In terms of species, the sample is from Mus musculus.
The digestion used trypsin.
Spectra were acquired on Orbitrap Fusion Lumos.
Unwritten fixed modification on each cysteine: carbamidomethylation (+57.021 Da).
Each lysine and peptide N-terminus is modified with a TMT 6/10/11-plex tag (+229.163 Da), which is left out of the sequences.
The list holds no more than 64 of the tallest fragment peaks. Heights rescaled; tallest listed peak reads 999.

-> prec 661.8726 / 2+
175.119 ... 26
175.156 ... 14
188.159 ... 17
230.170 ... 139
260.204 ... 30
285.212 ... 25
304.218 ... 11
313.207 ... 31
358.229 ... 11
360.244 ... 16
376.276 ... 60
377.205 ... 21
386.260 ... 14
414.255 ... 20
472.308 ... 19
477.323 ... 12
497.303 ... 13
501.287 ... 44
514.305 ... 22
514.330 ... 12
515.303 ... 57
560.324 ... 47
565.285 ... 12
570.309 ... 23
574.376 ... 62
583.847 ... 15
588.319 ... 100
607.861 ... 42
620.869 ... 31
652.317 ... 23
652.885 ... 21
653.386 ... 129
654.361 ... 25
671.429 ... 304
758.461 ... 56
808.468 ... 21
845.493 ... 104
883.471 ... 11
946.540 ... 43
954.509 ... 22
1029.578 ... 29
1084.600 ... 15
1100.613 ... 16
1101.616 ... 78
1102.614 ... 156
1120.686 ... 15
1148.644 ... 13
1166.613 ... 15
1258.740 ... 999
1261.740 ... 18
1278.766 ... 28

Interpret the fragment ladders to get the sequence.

The precursor at m/z 661.8726 with charge 2+ has a neutral mass of 1321.731 Da.

y ladder, starting at 19.018 for water plus a proton, read from the C-terminus:
y1 376.276: +357.258 = K(+229.16)
y2 477.323: +101.047 = T
y3 574.376: +97.053 = P
y4 671.429: +97.053 = P
y5 758.461: +87.032 = S
y6 845.493: +87.032 = S
y7 946.540: +101.047 = T
From the final y ion to the full peptide (MH+): 376.20 = M(+15.99) with the terminal +229.16

b series, read from the N-terminus, starting from a proton (1.007):
b1 377.205: +376.198 = M(+15.99) with the terminal +229.16
b3 565.285: +188.080 = maybe G + M, or S + T; order not shown
b4 652.317: +87.032 = S

The matched peptide reads M(+15.99)TSSPPTK and has a calculated mass of 1321.732 Da.

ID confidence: very high
Peak identities: 230.170 intact tag | 376.276 y1 | 377.205 b1 | 414.255 b2-CH4SO | 477.323 y2 | 501.287 b3-CH4SO | 565.285 b3 | 574.376 y3 | 588.319 b4-CH4SO | 652.317 b4 | 671.429 y4 | 758.461 y5 | 845.493 y6 | 883.471 b7-CH4SO | 946.540 y7